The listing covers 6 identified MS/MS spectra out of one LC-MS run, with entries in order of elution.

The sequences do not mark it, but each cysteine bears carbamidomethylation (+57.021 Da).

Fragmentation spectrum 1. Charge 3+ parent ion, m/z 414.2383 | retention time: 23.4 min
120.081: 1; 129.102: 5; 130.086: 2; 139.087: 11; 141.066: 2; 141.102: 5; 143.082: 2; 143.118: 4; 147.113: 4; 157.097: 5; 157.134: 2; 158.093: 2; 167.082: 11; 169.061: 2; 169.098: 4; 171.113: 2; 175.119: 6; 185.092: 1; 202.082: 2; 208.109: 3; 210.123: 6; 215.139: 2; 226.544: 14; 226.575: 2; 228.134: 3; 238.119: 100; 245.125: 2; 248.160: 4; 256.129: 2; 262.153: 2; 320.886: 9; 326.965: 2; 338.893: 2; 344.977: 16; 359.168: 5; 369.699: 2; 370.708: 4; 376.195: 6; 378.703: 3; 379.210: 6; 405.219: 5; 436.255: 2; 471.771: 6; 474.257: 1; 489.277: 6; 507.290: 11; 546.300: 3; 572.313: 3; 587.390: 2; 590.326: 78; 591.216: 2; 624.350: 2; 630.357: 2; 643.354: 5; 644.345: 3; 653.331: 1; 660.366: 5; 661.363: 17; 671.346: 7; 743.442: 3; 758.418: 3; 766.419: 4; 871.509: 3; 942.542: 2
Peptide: GGLAAQLRPETK
Certainty: strong
Mods: none
Cleavages seen: 8 of 11
Ion assignments:
120.081: 1 "none"; 129.102: 5 "y(1)-H2O"; 130.086: 2 "y(1)-NH3"; 139.087: 11 "none"; 141.066: 2 "none"; 141.102: 5 "none"; 143.082: 2 "none"; 143.118: 4 "none"; 147.113: 4 "y(1)"; 157.097: 5 "none"; 157.134: 2 "none"; 158.093: 2 "none"; 167.082: 11 "none"; 169.061: 2 "none"; 169.098: 4 "none"; 171.113: 2 "none"; 175.119: 6 "none"; 185.092: 1 "none"; 202.082: 2 "none"; 208.109: 3 "none"; 210.123: 6 "b(3)-H2O"; 215.139: 2 "none"; 226.544: 14 "none"; 226.575: 2 "none"; 228.134: 3 "b(3)"; 238.119: 100 "none"; 245.125: 2 "none"; 248.160: 4 "y(2)"; 256.129: 2 "none"; 262.153: 2 "none"; 320.886: 9 "none"; 326.965: 2 "none"; 338.893: 2 "none"; 344.977: 16 "none"; 359.168: 5 "none"; 369.699: 2 "none"; 370.708: 4 "none"; 376.195: 6 "none"; 378.703: 3 "none"; 379.210: 6 "none"; 405.219: 5 "none"; 436.255: 2 "y(7)²⁺"; 471.771: 6 "y(8)²⁺"; 474.257: 1 "y(4)"; 489.277: 6 "none"; 507.290: 11 "y(9)²⁺"; 546.300: 3 "none"; 572.313: 3 "none"; 587.390: 2 "none"; 590.326: 78 "none"; 591.216: 2 "none"; 624.350: 2 "none"; 630.357: 2 "y(5)"; 643.354: 5 "none"; 644.345: 3 "none"; 653.331: 1 "none"; 660.366: 5 "none"; 661.363: 17 "none"; 671.346: 7 "none"; 743.442: 3 "y(6)"; 758.418: 3 "none"; 766.419: 4 "none"; 871.509: 3 "none"; 942.542: 2 "y(8)"

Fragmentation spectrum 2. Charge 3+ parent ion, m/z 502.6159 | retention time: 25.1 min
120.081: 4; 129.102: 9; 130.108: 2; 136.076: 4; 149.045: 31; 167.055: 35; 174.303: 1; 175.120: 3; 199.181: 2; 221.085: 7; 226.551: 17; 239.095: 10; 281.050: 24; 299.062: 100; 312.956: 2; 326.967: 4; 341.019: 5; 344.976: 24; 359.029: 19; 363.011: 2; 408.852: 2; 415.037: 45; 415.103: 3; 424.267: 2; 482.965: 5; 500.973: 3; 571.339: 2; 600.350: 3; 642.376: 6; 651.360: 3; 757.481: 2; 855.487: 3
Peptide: RLPGFAVNPHAAQK
Certainty: strong
Mods: none
Cleavages seen: 4 of 13
Ion assignments:
120.081: 4 "immonium F"; 129.102: 9 "y(1)-H2O"; 130.108: 2 "none"; 136.076: 4 "none"; 149.045: 31 "none"; 167.055: 35 "none"; 174.303: 1 "none"; 175.120: 3 "b(3)-H2O²⁺"; 199.181: 2 "none"; 221.085: 7 "none"; 226.551: 17 "none"; 239.095: 10 "none"; 281.050: 24 "none"; 299.062: 100 "none"; 312.956: 2 "none"; 326.967: 4 "none"; 341.019: 5 "none"; 344.976: 24 "none"; 359.029: 19 "none"; 363.011: 2 "none"; 408.852: 2 "none"; 415.037: 45 "none"; 415.103: 3 "none"; 424.267: 2 "b(4)"; 482.965: 5 "none"; 500.973: 3 "none"; 571.339: 2 "b(5)"; 600.350: 3 "none"; 642.376: 6 "b(6)"; 651.360: 3 "y(6)"; 757.481: 2 "none"; 855.487: 3 "b(8)"

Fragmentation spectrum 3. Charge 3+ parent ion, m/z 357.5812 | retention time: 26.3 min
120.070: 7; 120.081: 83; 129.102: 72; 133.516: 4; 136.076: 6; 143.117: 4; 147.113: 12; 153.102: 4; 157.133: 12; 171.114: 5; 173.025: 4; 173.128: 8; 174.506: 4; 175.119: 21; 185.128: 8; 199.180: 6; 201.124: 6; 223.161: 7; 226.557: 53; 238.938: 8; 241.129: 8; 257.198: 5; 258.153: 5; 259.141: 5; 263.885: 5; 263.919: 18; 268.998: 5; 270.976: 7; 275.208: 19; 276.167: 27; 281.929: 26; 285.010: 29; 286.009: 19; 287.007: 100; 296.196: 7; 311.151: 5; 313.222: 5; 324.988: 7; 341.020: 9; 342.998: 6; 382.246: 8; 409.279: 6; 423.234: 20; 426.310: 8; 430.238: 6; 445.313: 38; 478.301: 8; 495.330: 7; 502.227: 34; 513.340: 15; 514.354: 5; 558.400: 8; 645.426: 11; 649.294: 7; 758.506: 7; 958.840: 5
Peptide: KALLSLGLKK
Certainty: very strong
Mods: none
Cleavages seen: 6 of 9
Ion assignments:
120.070: 7 "none"; 120.081: 83 "none"; 129.102: 72 "y(1)-H2O"; 133.516: 4 "none"; 136.076: 6 "none"; 143.117: 4 "none"; 147.113: 12 "y(1)"; 153.102: 4 "none"; 157.133: 12 "none"; 171.114: 5 "none"; 173.025: 4 "none"; 173.128: 8 "none"; 174.506: 4 "none"; 175.119: 21 "none"; 185.128: 8 "none"; 199.180: 6 "none"; 201.124: 6 "none"; 223.161: 7 "y(4)²⁺"; 226.557: 53 "none"; 238.938: 8 "none"; 241.129: 8 "none"; 257.198: 5 "y(2)-H2O"; 258.153: 5 "none"; 259.141: 5 "none"; 263.885: 5 "none"; 263.919: 18 "none"; 268.998: 5 "none"; 270.976: 7 "none"; 275.208: 19 "y(2)"; 276.167: 27 "none"; 281.929: 26 "none"; 285.010: 29 "none"; 286.009: 19 "none"; 287.007: 100 "none"; 296.196: 7 "b(3)-NH3"; 311.151: 5 "none"; 313.222: 5 "b(3)"; 324.988: 7 "none"; 341.020: 9 "none"; 342.998: 6 "none"; 382.246: 8 "none"; 409.279: 6 "b(4)-NH3"; 423.234: 20 "none"; 426.310: 8 "b(4)"; 430.238: 6 "none"; 445.313: 38 "y(4)"; 478.301: 8 "none"; 495.330: 7 "b(5)-H2O"; 502.227: 34 "none"; 513.340: 15 "b(5)"; 514.354: 5 "none"; 558.400: 8 "y(5)"; 645.426: 11 "y(6)"; 649.294: 7 "none"; 758.506: 7 "y(7)"; 958.840: 5 "none"

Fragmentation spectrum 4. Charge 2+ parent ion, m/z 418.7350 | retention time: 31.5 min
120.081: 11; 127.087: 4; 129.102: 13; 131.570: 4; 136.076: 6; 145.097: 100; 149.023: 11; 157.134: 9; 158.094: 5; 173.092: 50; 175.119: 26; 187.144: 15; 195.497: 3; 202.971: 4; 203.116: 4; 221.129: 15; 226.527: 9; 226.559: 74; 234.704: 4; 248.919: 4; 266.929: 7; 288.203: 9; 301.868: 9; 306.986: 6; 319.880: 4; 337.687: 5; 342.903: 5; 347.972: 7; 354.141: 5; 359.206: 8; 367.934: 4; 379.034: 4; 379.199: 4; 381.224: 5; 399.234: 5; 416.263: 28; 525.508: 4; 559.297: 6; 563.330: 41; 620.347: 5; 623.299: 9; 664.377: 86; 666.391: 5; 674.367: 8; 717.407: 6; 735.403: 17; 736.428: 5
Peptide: TATFQLR
Certainty: very strong
Mods: none
Cleavages seen: 5 of 6
Ion assignments:
120.081: 11 "immonium F"; 127.087: 4 "none"; 129.102: 13 "none"; 131.570: 4 "none"; 136.076: 6 "none"; 145.097: 100 "a(2)"; 149.023: 11 "none"; 157.134: 9 "none"; 158.094: 5 "y(1)-NH3"; 173.092: 50 "b(2)"; 175.119: 26 "y(1)"; 187.144: 15 "none"; 195.497: 3 "none"; 202.971: 4 "none"; 203.116: 4 "none"; 221.129: 15 "none"; 226.527: 9 "none"; 226.559: 74 "none"; 234.704: 4 "none"; 248.919: 4 "none"; 266.929: 7 "none"; 288.203: 9 "y(2)"; 301.868: 9 "none"; 306.986: 6 "none"; 319.880: 4 "none"; 337.687: 5 "none"; 342.903: 5 "none"; 347.972: 7 "none"; 354.141: 5 "none"; 359.206: 8 "y(6)-H2O²⁺"; 367.934: 4 "none"; 379.034: 4 "none"; 379.199: 4 "none"; 381.224: 5 "none"; 399.234: 5 "y(3)-NH3"; 416.263: 28 "y(3)"; 525.508: 4 "none"; 559.297: 6 "none"; 563.330: 41 "y(4)"; 620.347: 5 "none"; 623.299: 9 "none"; 664.377: 86 "y(5)"; 666.391: 5 "none"; 674.367: 8 "none"; 717.407: 6 "y(6)-H2O"; 735.403: 17 "none"; 736.428: 5 "none"

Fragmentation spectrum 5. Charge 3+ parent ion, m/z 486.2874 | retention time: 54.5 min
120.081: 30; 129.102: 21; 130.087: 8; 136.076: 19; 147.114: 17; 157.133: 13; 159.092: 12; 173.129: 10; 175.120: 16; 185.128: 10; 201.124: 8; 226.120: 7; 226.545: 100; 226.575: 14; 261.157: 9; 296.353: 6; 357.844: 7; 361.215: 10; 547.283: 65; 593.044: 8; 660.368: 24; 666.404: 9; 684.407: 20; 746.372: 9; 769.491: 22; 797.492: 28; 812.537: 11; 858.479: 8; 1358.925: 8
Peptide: IVRDLSLLGESVR
Certainty: strong
Mods: none
Cleavages seen: 5 of 12
Ion assignments:
120.081: 30 "none"; 129.102: 21 "none"; 130.087: 8 "none"; 136.076: 19 "none"; 147.114: 17 "none"; 157.133: 13 "none"; 159.092: 12 "none"; 173.129: 10 "none"; 175.120: 16 "y(1)"; 185.128: 10 "none"; 201.124: 8 "none"; 226.120: 7 "none"; 226.545: 100 "none"; 226.575: 14 "none"; 261.157: 9 "none"; 296.353: 6 "none"; 357.844: 7 "none"; 361.215: 10 "y(3)"; 547.283: 65 "y(5)"; 593.044: 8 "none"; 660.368: 24 "y(6)"; 666.404: 9 "b(6)-H2O"; 684.407: 20 "b(6)"; 746.372: 9 "none"; 769.491: 22 "a(7)"; 797.492: 28 "b(7)"; 812.537: 11 "none"; 858.479: 8 "none"; 1358.925: 8 "none"

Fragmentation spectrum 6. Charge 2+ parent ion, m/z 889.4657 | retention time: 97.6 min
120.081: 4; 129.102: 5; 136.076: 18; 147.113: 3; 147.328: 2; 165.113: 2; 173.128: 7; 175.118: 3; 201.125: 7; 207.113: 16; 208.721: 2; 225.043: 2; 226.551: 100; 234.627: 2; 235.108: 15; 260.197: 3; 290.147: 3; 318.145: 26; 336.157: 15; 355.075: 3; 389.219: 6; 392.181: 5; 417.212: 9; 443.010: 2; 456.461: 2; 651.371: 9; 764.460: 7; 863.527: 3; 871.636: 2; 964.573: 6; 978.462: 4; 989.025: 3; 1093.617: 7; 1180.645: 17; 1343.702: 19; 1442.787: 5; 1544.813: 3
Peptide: AYTVYSETVLYDLLK
Certainty: very strong
Mods: none
Cleavages seen: 11 of 14
Ion assignments:
120.081: 4 "none"; 129.102: 5 "y(1)-H2O"; 136.076: 18 "immonium Y"; 147.113: 3 "y(1)"; 147.328: 2 "none"; 165.113: 2 "none"; 173.128: 7 "internal TV-CO"; 175.118: 3 "none"; 201.125: 7 "internal TV"; 207.113: 16 "a(2)"; 208.721: 2 "none"; 225.043: 2 "none"; 226.551: 100 "none"; 234.627: 2 "none"; 235.108: 15 "b(2)"; 260.197: 3 "y(2)"; 290.147: 3 "none"; 318.145: 26 "b(3)-H2O"; 336.157: 15 "b(3)"; 355.075: 3 "none"; 389.219: 6 "none"; 392.181: 5 "internal LYD"; 417.212: 9 "b(4)-H2O"; 443.010: 2 "none"; 456.461: 2 "none"; 651.371: 9 "y(5)"; 764.460: 7 "y(6)"; 863.527: 3 "y(7)"; 871.636: 2 "none"; 964.573: 6 "y(8)"; 978.462: 4 "none"; 989.025: 3 "none"; 1093.617: 7 "y(9)"; 1180.645: 17 "y(10)"; 1343.702: 19 "y(11)"; 1442.787: 5 "y(12)"; 1544.813: 3 "none"

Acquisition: Sample: Fomitopsis pinicola. Proteins were subjected to digestion with trypsin. These spectra were measured on Orbitrap Exploris 480.